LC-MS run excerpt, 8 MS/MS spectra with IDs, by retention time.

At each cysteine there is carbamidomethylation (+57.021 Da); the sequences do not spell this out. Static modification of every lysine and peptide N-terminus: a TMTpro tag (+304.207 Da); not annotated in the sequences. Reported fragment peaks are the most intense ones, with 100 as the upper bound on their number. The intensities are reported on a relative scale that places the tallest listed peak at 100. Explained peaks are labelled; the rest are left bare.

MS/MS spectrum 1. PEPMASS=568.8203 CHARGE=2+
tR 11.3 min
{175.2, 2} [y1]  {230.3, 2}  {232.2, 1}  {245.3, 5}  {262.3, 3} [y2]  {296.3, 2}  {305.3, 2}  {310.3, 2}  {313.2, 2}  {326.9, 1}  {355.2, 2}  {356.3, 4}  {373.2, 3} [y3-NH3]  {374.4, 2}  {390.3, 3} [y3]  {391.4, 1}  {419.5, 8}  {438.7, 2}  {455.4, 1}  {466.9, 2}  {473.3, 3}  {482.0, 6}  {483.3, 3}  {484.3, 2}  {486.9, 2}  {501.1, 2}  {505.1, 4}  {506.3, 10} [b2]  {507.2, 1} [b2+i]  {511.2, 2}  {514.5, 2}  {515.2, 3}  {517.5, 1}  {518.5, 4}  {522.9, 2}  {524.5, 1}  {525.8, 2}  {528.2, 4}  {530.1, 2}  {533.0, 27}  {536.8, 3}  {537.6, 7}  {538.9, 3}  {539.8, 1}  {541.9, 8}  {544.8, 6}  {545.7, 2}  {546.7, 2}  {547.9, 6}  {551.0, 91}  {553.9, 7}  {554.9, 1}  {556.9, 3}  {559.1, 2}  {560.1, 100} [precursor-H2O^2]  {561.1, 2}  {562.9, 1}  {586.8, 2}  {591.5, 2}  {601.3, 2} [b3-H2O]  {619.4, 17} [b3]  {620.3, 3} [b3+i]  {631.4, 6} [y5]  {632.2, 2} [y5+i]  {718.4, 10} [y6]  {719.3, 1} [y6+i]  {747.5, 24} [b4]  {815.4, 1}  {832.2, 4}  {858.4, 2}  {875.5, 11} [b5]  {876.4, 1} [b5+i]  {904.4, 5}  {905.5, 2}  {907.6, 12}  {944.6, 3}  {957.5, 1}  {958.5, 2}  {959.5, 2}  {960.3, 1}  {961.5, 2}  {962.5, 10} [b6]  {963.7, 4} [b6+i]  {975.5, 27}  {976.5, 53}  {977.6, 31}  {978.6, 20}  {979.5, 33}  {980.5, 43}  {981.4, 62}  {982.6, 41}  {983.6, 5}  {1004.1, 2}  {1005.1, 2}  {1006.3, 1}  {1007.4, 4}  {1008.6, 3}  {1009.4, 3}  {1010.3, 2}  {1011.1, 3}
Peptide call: NSLQQSR
Assignment confidence: very high, 99%
Next best: none
Modifications: only the fixed ones | Chemical formula: C40[13C]7H82N14[15N]2O16 | Error: -0.9 ppm | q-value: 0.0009

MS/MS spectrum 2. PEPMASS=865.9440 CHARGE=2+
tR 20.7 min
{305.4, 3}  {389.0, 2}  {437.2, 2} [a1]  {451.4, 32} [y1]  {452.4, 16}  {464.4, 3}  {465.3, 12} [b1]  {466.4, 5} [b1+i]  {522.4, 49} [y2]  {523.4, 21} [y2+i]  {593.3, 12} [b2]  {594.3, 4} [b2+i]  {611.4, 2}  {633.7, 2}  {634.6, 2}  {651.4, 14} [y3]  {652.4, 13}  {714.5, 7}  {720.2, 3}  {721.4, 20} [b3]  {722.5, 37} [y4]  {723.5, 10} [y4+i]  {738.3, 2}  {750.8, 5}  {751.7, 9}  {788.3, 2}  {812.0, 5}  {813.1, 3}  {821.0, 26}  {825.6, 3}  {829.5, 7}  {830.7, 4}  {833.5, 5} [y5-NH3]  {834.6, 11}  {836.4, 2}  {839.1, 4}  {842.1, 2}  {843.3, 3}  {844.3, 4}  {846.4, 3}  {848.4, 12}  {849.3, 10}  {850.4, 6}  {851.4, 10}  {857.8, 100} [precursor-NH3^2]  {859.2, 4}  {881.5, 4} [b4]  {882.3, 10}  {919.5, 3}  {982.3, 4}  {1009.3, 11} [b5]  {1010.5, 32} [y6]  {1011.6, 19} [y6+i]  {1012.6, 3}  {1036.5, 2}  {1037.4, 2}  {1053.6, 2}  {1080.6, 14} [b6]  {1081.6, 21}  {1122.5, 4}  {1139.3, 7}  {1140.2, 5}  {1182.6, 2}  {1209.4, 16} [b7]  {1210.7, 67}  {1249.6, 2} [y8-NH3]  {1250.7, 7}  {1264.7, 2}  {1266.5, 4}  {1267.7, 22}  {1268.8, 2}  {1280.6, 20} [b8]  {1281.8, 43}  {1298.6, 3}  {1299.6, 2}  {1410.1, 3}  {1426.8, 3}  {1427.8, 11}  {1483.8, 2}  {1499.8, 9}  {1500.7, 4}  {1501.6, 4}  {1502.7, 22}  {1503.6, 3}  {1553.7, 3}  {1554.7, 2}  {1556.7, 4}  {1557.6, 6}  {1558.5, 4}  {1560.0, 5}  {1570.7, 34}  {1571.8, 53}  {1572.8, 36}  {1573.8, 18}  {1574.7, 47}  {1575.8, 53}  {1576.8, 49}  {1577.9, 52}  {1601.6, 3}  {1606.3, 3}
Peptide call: CQQCQAEAK
Assignment confidence: very high, 99%
Next best: none
Modifications: only the fixed ones | Chemical formula: C58[13C]14H121N17[15N]4O23S2 | Error: -0.1 ppm | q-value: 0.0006

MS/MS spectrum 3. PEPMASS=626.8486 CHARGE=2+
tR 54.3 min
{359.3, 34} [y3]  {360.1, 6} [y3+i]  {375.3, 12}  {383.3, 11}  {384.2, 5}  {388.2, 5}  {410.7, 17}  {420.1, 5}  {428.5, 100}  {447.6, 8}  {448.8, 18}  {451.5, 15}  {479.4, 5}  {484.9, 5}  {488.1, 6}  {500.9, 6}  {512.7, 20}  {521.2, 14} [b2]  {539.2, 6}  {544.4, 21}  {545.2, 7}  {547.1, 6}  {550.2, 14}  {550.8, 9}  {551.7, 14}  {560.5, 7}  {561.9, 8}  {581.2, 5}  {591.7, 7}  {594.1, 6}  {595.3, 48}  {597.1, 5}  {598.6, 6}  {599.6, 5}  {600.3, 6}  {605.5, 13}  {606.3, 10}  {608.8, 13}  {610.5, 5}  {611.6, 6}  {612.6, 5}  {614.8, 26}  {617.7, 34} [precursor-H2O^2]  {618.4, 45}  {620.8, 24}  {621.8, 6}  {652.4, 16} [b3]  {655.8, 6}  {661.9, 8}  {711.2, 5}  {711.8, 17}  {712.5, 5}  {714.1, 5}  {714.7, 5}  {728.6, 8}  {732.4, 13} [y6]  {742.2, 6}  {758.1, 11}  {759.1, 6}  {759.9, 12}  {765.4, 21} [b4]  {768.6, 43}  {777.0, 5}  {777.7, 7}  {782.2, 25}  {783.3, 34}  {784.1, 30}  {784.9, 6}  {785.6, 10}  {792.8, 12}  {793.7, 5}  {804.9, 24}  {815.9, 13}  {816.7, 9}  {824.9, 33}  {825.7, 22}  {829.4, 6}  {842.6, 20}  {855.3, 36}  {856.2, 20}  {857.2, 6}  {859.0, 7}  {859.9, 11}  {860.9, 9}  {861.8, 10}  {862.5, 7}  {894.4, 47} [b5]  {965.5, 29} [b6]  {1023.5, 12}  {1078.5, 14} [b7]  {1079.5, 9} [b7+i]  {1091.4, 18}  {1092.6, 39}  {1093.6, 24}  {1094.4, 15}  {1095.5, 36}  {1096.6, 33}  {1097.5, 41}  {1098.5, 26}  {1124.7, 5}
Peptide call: SEMIEAIR
Assignment confidence: high, 90%
Next best: none
Modifications: only the fixed ones | Chemical formula: C47[13C]7H94N12[15N]2O17S | Error: +0.7 ppm | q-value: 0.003

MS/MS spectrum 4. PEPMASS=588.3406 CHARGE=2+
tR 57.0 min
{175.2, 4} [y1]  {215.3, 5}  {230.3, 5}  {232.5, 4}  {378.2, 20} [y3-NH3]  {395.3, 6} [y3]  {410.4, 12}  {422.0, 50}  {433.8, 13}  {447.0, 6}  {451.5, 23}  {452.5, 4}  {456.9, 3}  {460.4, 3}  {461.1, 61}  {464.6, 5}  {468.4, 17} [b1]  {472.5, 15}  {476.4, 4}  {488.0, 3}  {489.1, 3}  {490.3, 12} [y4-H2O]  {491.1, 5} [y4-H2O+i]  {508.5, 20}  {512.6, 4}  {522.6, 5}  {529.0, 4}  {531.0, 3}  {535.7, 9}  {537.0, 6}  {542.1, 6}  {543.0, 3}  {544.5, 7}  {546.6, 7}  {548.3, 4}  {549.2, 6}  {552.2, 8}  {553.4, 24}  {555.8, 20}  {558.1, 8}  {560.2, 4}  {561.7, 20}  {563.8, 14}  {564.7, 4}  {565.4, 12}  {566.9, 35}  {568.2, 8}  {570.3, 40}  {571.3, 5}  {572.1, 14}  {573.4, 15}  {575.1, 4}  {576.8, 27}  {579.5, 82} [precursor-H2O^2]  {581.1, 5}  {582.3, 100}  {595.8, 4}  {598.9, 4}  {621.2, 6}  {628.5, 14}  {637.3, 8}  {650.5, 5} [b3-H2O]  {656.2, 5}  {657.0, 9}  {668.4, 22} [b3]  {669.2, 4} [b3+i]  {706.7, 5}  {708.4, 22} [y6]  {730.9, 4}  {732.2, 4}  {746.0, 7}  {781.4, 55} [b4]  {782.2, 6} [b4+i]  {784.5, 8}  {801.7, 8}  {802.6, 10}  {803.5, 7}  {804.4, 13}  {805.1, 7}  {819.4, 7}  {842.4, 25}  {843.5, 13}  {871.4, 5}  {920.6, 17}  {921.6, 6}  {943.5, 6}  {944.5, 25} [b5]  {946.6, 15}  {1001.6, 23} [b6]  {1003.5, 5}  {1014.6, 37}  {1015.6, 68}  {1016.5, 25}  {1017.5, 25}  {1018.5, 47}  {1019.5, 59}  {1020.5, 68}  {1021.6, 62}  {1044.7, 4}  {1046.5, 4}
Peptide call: YSIIYGR
Assignment confidence: very high, 99%
Next best: none
Modifications: only the fixed ones | Chemical formula: C49[13C]7H87N11[15N]2O14 | Error: -0.4 ppm | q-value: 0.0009

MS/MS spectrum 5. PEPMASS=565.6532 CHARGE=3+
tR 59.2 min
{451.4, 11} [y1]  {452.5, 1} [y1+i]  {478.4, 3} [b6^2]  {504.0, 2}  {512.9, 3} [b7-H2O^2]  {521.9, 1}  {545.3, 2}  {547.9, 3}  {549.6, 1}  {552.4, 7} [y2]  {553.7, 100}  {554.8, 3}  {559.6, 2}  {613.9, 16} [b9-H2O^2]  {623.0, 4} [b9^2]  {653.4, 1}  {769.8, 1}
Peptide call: LFTSDSSTTK
Assignment confidence: high, 90%
Next best: none
Modifications: only the fixed ones | Chemical formula: C62[13C]14H125N13[15N]4O25 | Error: -0.3 ppm | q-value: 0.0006

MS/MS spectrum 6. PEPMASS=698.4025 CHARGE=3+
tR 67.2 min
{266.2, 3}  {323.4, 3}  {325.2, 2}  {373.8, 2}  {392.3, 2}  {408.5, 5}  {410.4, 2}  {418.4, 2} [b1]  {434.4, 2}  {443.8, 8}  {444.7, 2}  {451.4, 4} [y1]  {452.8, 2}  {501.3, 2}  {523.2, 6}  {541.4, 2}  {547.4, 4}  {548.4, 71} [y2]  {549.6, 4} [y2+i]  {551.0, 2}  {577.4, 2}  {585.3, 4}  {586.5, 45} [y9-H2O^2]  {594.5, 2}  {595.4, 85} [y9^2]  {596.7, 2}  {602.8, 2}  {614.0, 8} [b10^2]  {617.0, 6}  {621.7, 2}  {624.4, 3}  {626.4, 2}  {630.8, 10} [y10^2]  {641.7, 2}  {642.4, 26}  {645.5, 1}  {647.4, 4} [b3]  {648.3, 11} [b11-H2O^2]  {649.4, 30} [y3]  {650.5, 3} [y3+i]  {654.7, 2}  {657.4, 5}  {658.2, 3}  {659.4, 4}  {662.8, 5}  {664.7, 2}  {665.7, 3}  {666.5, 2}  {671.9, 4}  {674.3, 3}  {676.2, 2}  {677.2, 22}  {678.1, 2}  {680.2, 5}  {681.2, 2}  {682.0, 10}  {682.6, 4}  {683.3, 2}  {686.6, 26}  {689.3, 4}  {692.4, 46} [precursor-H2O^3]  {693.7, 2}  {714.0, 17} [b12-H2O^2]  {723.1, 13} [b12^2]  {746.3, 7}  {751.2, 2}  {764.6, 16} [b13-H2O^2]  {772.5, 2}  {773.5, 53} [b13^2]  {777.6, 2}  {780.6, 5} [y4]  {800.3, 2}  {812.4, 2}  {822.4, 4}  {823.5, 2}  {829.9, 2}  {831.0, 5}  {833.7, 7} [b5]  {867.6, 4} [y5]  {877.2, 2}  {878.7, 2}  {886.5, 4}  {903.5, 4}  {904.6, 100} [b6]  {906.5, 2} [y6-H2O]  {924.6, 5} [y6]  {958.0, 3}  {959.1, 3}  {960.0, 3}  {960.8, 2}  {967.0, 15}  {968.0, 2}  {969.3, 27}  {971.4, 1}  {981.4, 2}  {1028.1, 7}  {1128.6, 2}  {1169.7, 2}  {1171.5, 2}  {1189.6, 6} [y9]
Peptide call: ITQVSAPPAGSMTPK
Assignment confidence: very high, 99%
Next best: none
Modifications: only the fixed ones | Chemical formula: C80[13C]14H159N19[15N]4O27S | Error: +0.4 ppm | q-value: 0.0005

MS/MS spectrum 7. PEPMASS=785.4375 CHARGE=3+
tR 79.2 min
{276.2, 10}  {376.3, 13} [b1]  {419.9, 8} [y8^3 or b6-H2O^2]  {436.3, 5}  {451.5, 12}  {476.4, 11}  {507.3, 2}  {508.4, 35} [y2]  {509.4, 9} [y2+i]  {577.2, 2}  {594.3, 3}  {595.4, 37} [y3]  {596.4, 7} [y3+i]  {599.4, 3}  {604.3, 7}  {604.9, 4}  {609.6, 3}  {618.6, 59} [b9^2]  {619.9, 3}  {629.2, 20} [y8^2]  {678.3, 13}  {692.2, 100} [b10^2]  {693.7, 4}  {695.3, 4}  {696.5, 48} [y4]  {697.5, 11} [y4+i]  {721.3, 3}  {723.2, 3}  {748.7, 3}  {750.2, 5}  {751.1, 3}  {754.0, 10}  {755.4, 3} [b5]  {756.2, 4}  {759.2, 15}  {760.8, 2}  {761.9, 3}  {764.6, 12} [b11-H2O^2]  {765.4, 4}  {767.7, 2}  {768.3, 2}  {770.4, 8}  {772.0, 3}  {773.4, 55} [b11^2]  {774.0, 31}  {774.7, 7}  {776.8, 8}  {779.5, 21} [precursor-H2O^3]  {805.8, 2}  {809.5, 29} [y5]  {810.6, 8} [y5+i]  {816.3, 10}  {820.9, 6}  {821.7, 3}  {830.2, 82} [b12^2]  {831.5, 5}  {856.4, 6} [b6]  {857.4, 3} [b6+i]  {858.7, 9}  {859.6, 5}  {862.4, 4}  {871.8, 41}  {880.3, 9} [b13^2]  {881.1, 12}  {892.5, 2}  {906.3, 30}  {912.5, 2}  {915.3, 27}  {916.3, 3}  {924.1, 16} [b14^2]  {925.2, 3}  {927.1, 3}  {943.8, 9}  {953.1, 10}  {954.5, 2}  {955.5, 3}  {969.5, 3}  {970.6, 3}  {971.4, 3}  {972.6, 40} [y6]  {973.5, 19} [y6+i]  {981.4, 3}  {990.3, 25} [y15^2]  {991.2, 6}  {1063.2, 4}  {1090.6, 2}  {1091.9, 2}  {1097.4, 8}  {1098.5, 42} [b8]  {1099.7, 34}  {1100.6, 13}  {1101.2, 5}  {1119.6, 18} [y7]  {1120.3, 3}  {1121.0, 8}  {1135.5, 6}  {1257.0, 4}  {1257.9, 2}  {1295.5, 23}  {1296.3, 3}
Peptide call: APPNATLEHFYLTSGK
Assignment confidence: very high, 99%
Next best: none
Modifications: only the fixed ones | Chemical formula: C96[13C]14H170N22[15N]4O30 | Error: -0.9 ppm | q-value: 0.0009

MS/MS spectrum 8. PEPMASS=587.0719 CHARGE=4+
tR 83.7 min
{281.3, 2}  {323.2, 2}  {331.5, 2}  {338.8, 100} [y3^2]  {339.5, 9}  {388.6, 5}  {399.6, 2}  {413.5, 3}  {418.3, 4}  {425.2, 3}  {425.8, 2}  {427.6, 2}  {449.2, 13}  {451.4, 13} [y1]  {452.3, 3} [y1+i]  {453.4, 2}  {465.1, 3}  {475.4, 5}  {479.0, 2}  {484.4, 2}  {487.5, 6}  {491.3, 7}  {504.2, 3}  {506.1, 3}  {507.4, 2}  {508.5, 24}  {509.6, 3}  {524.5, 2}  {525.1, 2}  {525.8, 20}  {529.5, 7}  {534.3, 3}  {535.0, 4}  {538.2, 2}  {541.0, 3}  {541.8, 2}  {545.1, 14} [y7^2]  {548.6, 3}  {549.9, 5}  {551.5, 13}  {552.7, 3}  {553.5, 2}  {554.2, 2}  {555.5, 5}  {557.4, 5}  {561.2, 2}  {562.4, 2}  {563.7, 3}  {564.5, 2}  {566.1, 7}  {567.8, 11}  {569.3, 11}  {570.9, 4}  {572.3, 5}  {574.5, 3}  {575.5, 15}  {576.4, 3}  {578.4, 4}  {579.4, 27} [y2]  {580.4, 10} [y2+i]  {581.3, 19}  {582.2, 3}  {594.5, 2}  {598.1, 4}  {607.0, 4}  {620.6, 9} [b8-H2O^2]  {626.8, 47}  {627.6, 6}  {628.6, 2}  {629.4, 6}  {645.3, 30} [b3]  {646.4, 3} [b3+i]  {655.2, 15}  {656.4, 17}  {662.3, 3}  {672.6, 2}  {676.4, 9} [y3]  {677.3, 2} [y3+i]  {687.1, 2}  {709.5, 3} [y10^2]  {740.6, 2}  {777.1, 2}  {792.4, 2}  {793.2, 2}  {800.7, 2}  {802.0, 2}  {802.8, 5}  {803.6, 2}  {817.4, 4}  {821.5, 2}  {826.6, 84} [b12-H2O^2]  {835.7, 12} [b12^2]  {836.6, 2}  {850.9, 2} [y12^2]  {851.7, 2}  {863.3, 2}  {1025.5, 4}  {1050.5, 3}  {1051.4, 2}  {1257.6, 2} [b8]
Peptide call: NPEPWETVDPTVPQK
Assignment confidence: very high, 99%
Next best: none
Modifications: only the fixed ones | Chemical formula: C94[13C]14H167N21[15N]4O32 | Error: +1.1 ppm | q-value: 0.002

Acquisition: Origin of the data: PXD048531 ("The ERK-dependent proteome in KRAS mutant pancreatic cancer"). The sample was sourced from Homo sapiens. Sample details: material: cultured cells; health: pancreatic ductal adenocarcinoma (KRAS mutant); extract: total peptides (global proteome); multiplexed conditions: SCH772984 1 uM vs vehicle (DMSO), 1 h and 24 h; fraction: 15. The digestion used trypsin. Peptides were fragmented with CID and the spectra were recorded on Orbitrap Fusion Lumos. The fragment scans are low resolution (about ±0.5 m/z).